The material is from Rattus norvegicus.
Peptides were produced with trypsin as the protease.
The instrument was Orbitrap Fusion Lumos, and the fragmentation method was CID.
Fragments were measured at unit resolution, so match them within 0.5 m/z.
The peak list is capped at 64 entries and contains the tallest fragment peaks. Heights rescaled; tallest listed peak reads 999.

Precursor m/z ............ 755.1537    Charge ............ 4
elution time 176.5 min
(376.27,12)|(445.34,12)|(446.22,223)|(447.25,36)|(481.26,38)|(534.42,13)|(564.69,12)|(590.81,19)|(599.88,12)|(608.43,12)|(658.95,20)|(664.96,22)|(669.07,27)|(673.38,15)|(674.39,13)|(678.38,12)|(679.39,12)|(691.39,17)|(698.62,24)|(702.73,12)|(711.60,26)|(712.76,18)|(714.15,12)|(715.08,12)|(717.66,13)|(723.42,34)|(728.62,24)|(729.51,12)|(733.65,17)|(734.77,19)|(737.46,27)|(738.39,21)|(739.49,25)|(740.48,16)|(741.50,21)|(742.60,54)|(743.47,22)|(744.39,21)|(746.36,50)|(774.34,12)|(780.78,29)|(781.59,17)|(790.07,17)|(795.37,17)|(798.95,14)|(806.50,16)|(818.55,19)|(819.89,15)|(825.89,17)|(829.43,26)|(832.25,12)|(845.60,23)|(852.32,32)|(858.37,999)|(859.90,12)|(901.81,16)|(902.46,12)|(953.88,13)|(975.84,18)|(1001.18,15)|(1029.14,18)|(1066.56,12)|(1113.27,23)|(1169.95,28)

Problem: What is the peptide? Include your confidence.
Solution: (tmt)-TDPHLC(cam)DFLESHFLDK(tmt)EVK(tmt)
Confidence in the match: 99%
Next best: none

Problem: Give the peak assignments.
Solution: 669.07 -> y7++, 737.46 -> y8++, 845.60 -> y10++, 1113.27 -> y14++, 742.60 -> y14+++, 1169.95 -> y15++, 858.37 -> y17+++, 446.22 -> b2, 664.96 -> b9++, 447.25 -> b2 isotope

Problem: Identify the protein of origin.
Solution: Ferritin light chain 1 (Ftl1, P02793), residues 122 to 140 (shared; other genes: 6).

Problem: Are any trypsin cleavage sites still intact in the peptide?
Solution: 1: after K16.

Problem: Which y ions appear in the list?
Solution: y7, y8, y10, y14, y15 and y17.

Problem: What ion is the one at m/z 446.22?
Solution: At m/z 446.22: b2, corresponding to the first 2 residues (TD), charge 1+.